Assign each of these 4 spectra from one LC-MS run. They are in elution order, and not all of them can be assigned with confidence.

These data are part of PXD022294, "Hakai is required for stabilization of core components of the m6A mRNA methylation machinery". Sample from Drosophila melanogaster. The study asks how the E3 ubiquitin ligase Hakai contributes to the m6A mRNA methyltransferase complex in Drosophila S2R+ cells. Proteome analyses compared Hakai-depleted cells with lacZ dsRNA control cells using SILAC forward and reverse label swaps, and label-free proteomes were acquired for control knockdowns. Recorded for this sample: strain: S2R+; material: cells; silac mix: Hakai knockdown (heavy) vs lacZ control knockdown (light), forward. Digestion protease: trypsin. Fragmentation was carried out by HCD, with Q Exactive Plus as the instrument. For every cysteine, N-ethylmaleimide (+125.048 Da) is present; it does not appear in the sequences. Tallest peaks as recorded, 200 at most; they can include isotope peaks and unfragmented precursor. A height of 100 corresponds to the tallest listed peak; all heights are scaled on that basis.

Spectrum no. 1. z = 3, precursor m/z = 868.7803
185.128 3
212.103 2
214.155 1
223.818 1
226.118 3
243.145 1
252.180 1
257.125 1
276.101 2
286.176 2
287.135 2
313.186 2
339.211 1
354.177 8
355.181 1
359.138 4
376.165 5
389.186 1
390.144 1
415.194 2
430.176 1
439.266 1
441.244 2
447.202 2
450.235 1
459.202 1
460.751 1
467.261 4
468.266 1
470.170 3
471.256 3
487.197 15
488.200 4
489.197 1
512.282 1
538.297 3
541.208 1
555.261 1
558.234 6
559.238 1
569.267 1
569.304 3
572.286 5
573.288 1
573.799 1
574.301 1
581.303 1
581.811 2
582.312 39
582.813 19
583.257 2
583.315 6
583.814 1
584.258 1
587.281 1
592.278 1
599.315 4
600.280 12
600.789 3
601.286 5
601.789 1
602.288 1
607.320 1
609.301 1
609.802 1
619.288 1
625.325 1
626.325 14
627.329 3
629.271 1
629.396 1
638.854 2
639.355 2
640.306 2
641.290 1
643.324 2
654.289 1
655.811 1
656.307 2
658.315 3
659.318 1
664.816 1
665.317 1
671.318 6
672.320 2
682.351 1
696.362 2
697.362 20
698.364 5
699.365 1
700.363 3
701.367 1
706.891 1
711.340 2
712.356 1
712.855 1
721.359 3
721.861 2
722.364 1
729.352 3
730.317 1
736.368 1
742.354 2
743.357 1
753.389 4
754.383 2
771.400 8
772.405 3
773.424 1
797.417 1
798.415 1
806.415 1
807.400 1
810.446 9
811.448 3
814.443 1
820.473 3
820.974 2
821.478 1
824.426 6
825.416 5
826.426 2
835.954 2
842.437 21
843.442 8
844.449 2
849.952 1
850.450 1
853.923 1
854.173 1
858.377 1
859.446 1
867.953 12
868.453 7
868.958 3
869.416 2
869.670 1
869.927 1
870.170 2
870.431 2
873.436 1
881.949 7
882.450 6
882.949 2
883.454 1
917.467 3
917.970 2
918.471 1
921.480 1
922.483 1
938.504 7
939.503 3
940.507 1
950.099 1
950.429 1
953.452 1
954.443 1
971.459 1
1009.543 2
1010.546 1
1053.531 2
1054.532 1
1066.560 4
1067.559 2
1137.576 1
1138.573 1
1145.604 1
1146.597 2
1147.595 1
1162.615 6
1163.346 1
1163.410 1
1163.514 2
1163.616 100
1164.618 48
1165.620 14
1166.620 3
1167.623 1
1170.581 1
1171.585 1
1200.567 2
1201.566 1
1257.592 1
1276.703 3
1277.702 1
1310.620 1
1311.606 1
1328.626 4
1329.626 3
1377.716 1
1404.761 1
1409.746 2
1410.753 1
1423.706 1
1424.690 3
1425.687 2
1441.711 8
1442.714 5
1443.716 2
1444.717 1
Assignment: AITGQQTAAPNM(ox)QIPGAQIAGGAQQR(+10)
Assignment confidence: firm
Lower-ranked matches: none
PTMs: oxidation on M12 and a heavy SILAC label on R26 | Explained intensity: 77%
Peak assignments:
185.13 → b2
212.10 → int PN
226.12 → int PGA
257.13 → int QQ
276.10 → int M(ox)Q
286.18 → b3
287.14 → int TGQ
313.19 → y2
354.18 → int AAPN
355.18 → int AAPN M+1
359.14 → int PNM(ox)
389.19 → int M(ox)QI
390.14 → int NM(ox)Q
415.19 → int TGQQ
430.18 → int APNM(ox)
441.24 → y3
467.26 → int PGAQI
468.27 → int PGAQI M+1
471.26 → b5
487.20 → int PNM(ox)Q
488.20 → int PNM(ox)Q M+1
512.28 → y4
538.30 → int PGAQIA
569.30 → y5
573.80 → y12-NH3++
574.30 → y12-NH3++ M+1
581.30 → b6-H2O
582.31 → y12++
582.81 → y12++ M+1
583.32 → y12++ M+2
583.81 → y12++ M+3
599.32 → b6
600.28 → int PNM(ox)QI
601.29 → int PNM(ox)QI M+1
602.29 → int PNM(ox)QI M+2
609.30 → y6-NH3
626.33 → y6
627.33 → y6 M+1
638.85 → y13++
639.36 → y13++ M+1
682.35 → b7-H2O
697.36 → y7
698.36 → y7 M+1
699.37 → y7 M+2
700.36 → b7
701.37 → b7 M+1
753.39 → b8-H2O
771.40 → b8
772.41 → b8 M+1
807.40 → y24+++
810.45 → y8
811.45 → y8 M+1
814.44 → a9
824.43 → b9-H2O
825.42 → b9-NH3
826.43 → b9-NH3 M+1
842.44 → b9
843.44 → b9 M+1
844.45 → b9 M+2
849.95 → y17-CH4SO++
850.45 → y17-CH4SO++ M+1
873.44 → y17-NH3++
881.95 → y17++
882.45 → y17++ M+1
882.95 → y17++ M+2
883.45 → y17++ M+3
917.47 → y18++
917.97 → y18++ M+1
918.47 → y18++ M+2
921.48 → b10-H2O
922.48 → b10-H2O M+1
938.50 → y9
939.50 → y9 M+1
940.51 → y9 M+2
1009.54 → y10
1010.55 → y10 M+1
1053.53 → b11
1054.53 → b11 M+1
1066.56 → y11
1067.56 → y11 M+1
1146.60 → y12-NH3
1147.60 → y12-NH3 M+1
1163.62 → y12
1164.62 → y12 M+1
1165.62 → y12 M+2
1166.62 → y12 M+3
1200.57 → b12
1201.57 → b12 M+1
1276.70 → y13
1277.70 → y13 M+1
1310.62 → b13-H2O
1311.61 → b13-NH3
1328.63 → b13
1329.63 → b13 M+1
1377.72 → b14-CH4SO
1404.76 → y14
1423.71 → b14-H2O
1424.69 → b14-NH3
1425.69 → b14-NH3 M+1
1441.71 → b14
1442.71 → b14 M+1
1443.72 → b14 M+2
1444.72 → b14 M+3

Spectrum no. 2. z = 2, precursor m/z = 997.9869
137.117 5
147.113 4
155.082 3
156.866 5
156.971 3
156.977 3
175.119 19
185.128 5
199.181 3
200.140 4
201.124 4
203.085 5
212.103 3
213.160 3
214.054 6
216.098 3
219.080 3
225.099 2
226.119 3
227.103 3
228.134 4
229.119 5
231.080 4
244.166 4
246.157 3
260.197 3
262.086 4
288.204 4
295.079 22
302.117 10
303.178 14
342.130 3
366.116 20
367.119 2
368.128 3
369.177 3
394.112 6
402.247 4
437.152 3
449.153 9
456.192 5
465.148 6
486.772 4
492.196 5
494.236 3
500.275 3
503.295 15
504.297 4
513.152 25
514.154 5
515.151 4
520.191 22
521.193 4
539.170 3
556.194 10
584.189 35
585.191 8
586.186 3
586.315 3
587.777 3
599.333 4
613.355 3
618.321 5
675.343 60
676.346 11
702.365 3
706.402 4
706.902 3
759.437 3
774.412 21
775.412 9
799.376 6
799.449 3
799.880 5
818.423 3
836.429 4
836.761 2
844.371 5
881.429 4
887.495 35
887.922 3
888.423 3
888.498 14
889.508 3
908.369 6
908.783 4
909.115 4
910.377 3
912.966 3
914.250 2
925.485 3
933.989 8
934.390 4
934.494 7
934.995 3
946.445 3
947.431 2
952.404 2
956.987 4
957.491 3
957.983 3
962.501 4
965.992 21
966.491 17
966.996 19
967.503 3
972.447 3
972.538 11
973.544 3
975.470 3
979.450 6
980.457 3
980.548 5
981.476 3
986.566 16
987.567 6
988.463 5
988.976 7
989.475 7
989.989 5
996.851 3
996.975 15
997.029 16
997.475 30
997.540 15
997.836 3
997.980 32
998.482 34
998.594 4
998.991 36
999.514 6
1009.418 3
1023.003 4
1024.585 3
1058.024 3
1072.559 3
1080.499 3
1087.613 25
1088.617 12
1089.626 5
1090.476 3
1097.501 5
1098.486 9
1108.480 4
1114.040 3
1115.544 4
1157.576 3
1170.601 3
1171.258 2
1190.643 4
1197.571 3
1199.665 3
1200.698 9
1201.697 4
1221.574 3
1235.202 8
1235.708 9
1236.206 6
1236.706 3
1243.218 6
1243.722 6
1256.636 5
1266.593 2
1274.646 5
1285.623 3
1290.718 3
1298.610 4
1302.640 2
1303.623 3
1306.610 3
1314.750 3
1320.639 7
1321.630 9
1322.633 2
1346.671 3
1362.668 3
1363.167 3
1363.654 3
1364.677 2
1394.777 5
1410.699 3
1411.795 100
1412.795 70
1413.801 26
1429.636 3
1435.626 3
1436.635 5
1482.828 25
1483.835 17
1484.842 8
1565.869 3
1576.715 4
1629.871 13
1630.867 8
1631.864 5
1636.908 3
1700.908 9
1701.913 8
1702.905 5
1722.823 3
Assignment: MM(diox)AM(ox)APNLTVLVGDTVGAR
Assignment confidence: tentative
Lower-ranked matches: M(diox)MAM(ox)APNLTVLVGDTVGAR [tentative]
The fragments leave the site open.
Peak assignments (first sequence):
175.12 → y1
200.14 → int NL-CO
201.12 → int TV
212.10 → int PN
213.16 → int VL
219.08 → int AM(ox)
228.13 → int NL
246.16 → y2
295.08 → b2
303.18 → y3
366.12 → b3
367.12 → b3 M+1
402.25 → y4
449.15 → b4-CH4SO
503.30 → y5
504.30 → y5 M+1
513.15 → b4
514.15 → b4 M+1
520.19 → b5-CH4SO
521.19 → b5-CH4SO M+1
556.19 → a5
584.19 → b5
585.19 → b5 M+1
618.32 → y6
675.34 → y7
676.35 → y7 M+1
706.40 → y14++
706.90 → y14++ M+1
774.41 → y8
775.41 → y8 M+1
844.37 → b8-CH4SO
887.50 → y9
888.50 → y9 M+1
889.51 → y9 M+2
908.37 → b8
965.99 → parent-CH4SO++
966.49 → parent-CH4SO++ M+1
967.00 → parent-CH4SO++ M+2
967.50 → parent-CH4SO++ M+3
986.57 → y10
987.57 → y10 M+1
1009.42 → b9
1087.61 → y11
1088.62 → y11 M+1
1089.63 → y11 M+2
1090.48 → b10-H2O
1108.48 → b10
1157.58 → b11-CH4SO
1200.70 → y12
1201.70 → y12 M+1
1221.57 → b11
1256.64 → b12-CH4SO
1303.62 → b12-NH3
1314.75 → y13
1320.64 → b12
1394.78 → y14-NH3
1411.80 → y14
1412.80 → y14 M+1
1413.80 → y14 M+2
1482.83 → y15
1483.84 → y15 M+1
1484.84 → y15 M+2
1565.87 → y16-CH4SO
1576.72 → b15-NH3
1629.87 → y16
1630.87 → y16 M+1
1631.86 → y16 M+2
1636.91 → y17-CH4SO
1700.91 → y17
1701.91 → y17 M+1
1702.91 → y17 M+2

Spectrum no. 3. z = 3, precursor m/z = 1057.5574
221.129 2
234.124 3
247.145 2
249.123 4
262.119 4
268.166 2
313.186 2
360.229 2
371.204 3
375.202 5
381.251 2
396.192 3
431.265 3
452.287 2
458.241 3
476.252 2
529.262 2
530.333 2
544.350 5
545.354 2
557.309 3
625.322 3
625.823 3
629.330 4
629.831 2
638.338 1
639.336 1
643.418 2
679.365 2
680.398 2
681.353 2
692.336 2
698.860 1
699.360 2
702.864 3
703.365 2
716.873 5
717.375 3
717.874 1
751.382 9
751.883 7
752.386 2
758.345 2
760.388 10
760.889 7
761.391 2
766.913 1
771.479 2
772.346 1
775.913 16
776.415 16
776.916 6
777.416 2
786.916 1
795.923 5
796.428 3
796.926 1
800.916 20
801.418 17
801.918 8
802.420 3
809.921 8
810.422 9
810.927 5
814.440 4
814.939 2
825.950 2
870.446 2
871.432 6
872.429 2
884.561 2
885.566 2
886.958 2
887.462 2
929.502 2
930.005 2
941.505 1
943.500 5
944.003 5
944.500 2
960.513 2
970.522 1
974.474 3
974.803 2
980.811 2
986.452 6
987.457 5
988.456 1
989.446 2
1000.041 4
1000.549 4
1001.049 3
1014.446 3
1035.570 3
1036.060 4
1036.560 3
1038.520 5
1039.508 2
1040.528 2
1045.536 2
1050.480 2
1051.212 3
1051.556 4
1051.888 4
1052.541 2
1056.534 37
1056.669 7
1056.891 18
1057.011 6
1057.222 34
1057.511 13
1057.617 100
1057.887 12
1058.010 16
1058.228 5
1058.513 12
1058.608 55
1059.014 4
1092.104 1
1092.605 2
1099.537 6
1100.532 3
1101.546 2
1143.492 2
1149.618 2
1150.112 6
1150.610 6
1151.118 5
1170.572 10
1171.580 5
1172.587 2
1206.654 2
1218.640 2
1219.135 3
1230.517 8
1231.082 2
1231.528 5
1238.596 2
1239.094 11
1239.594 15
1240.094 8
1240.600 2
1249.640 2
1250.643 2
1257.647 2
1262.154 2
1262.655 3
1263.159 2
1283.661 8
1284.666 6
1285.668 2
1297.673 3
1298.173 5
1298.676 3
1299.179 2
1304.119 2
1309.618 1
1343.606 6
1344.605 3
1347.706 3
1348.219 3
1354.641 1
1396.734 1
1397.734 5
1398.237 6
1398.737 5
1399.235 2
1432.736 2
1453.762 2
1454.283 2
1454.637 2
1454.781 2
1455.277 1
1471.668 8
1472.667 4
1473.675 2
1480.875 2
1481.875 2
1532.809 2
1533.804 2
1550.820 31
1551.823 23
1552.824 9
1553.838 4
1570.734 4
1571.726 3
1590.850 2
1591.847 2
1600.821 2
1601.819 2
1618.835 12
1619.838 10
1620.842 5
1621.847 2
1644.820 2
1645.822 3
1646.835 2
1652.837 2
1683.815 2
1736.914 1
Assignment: NFLTVASHPGLHSASVPGILALDINSADHSK via the M+2 peak
Assignment confidence: firm
Lower-ranked matches: none
PTMs: none | Explained intensity: 52%
Peak assignments:
234.12 → a2
262.12 → b2
268.17 → int PGL
371.20 → y3
375.20 → b3
381.25 → int PGIL
452.29 → int PGILA
458.24 → b4-H2O
476.25 → b4
557.31 → b5-H2O
629.33 → b6-NH3
681.35 → b13++
716.87 → b14++
717.38 → b14++ M+1
717.87 → b14++ M+2
751.38 → b15-H2O++
751.88 → b15-H2O++ M+1
752.39 → b15-H2O++ M+2
758.35 → y7
760.39 → b15++
760.89 → b15++ M+1
761.39 → b15++ M+2
766.91 → y15-H2O++
775.91 → y15++
776.42 → y15++ M+1
776.92 → y15++ M+2
777.42 → y15++ M+3
800.92 → b16-H2O++
801.42 → b16-H2O++ M+1
801.92 → b16-H2O++ M+2
802.42 → b16-H2O++ M+3
809.92 → b16++
810.42 → b16++ M+1
810.93 → b16++ M+2
870.45 → b8
871.43 → y8
872.43 → y8 M+1
886.96 → b18++
887.46 → b18++ M+1
943.50 → b19++
944.00 → b19++ M+1
944.50 → b19++ M+2
986.45 → y9
987.46 → y9 M+1
988.46 → y9 M+2
1000.04 → b20++
1000.55 → b20++ M+1
1001.05 → b20++ M+2
1035.57 → b21++
1051.21 → parent-NH3+++
1051.56 → parent-NH3+++ M+1
1051.89 → parent-NH3+++ M+2
1056.89 → parent+++
1057.22 → parent+++ M+1
1092.10 → b22++
1092.61 → b22++ M+1
1099.54 → y10
1100.53 → y10 M+1
1149.62 → b23++
1150.11 → y23++
1150.61 → y23++ M+1
1151.12 → y23++ M+2
1170.57 → y11
1171.58 → y11 M+1
1172.59 → y11 M+2
1218.64 → y24++
1219.14 → y24++ M+1
1257.65 → b12-NH3
1262.15 → y25++
1262.66 → y25++ M+1
1263.16 → y25++ M+2
1283.66 → y12
1284.67 → y12 M+1
1285.67 → y12 M+2
1297.67 → y26++
1298.17 → y26++ M+1
1298.68 → y26++ M+2
1299.18 → y26++ M+3
1396.73 → y13
1397.73 → y28++
1398.24 → y28++ M+1
1398.74 → y28++ M+2
1399.24 → y28++ M+3
1432.74 → b14
1453.76 → y14
1454.28 → y29++
1454.78 → y29++ M+1
1455.28 → y29++ M+2
1532.81 → y15-H2O
1533.80 → y15-H2O M+1
1550.82 → y15
1551.82 → y15 M+1
1552.82 → y15 M+2
1553.84 → y15 M+3
1590.85 → a16
1591.85 → a16 M+1
1600.82 → b16-H2O
1601.82 → b16-H2O M+1
1618.84 → b16
1619.84 → b16 M+1
1620.84 → b16 M+2
1621.85 → b16 M+3
1736.91 → y17

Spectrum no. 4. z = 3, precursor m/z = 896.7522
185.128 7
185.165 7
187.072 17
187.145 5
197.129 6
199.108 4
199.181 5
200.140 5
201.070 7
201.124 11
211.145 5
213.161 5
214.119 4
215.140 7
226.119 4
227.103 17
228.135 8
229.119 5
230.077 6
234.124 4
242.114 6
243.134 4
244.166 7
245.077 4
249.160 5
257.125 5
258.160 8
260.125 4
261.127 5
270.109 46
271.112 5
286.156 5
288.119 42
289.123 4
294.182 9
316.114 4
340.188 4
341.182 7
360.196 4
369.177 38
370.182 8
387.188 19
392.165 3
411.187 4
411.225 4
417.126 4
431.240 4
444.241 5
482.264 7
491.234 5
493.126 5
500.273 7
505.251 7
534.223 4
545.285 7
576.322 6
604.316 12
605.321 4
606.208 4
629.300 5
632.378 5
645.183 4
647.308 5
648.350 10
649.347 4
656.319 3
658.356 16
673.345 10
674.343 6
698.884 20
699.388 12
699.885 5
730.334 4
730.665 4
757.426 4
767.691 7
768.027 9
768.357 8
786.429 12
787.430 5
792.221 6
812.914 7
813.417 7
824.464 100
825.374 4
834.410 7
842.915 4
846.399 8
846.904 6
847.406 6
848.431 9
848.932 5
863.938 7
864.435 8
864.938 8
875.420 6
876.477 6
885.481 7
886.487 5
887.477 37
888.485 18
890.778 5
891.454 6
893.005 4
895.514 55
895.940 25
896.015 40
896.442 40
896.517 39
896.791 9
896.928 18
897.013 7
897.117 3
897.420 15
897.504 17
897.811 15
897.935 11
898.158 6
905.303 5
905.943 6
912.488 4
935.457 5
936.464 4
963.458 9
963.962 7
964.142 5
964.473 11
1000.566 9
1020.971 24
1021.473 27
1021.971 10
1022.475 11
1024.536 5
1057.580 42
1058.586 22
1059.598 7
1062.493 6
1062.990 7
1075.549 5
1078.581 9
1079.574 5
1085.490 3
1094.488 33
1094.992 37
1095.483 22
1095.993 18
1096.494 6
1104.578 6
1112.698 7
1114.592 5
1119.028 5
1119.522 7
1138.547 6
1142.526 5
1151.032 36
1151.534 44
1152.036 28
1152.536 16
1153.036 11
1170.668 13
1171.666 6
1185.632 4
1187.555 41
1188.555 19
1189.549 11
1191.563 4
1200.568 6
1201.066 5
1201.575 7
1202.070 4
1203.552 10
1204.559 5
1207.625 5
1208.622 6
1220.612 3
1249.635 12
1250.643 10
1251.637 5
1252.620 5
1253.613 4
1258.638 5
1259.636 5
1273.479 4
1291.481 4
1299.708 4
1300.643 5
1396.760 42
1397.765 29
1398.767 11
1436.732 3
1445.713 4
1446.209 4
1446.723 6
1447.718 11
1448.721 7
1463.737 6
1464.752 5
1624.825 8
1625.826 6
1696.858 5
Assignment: DATVLM(ox)DDDACPELGITLQNHFK via the M+1 peak
Assignment confidence: firm
Lower-ranked matches: none
PTMs: oxidation on M6 | Explained intensity: 49%
Peak assignments:
185.17 → int VL-CO
187.07 → b2
187.15 → int IT-CO
197.13 → int IT-H2O
199.11 → int PE-CO
201.12 → int TV
213.16 → int VL
215.14 → int IT
227.10 → int PE
243.13 → int EL
260.13 → a3
261.13 → int LM(ox)
270.11 → b3-H2O
271.11 → b3-H2O M+1
288.12 → b3
289.12 → b3 M+1
294.18 → y2
340.19 → int PEL
360.20 → int VLM(ox)
369.18 → b4-H2O
370.18 → b4-H2O M+1
387.19 → b4
417.13 → int DDDA
431.24 → y3
444.24 → y7++
482.26 → b5-H2O
493.13 → int M(ox)DDD
500.27 → b5
545.29 → y4
629.30 → b6-H2O
647.31 → b6
656.32 → y5-NH3
673.35 → y5
674.34 → y5 M+1
698.88 → y12++
699.39 → y12++ M+1
699.89 → y12++ M+2
786.43 → y6
787.43 → y6 M+1
812.91 → y13++
813.42 → y13++ M+1
848.43 → y14++
848.93 → y14++ M+1
887.48 → y7
888.49 → y7 M+1
905.94 → y15++
963.46 → y16++
963.96 → y16++ M+1
1000.57 → y8
1020.97 → y17++
1021.47 → y17++ M+1
1021.97 → y17++ M+2
1022.48 → y17++ M+3
1057.58 → y9
1058.59 → y9 M+1
1059.60 → y9 M+2
1062.49 → y18-CH4SO++
1062.99 → y18-CH4SO++ M+1
1085.49 → y18-H2O++
1094.49 → y18++
1094.99 → y18++ M+1
1119.03 → y19-CH4SO++
1119.52 → y19-CH4SO++ M+1
1142.53 → y19-NH3++
1151.03 → y19++
1151.53 → y19++ M+1
1152.04 → y19++ M+2
1152.54 → y19++ M+3
1170.67 → y10
1171.67 → y10 M+1
1191.56 → y20-H2O++
1200.57 → y20++
1201.07 → y20++ M+1
1201.58 → y20++ M+2
1202.07 → y20++ M+3
1273.48 → b11-H2O
1291.48 → b11
1299.71 → y11
1396.76 → y12
1397.77 → y12 M+1
1398.77 → y12 M+2
1624.83 → y13
1625.83 → y13 M+1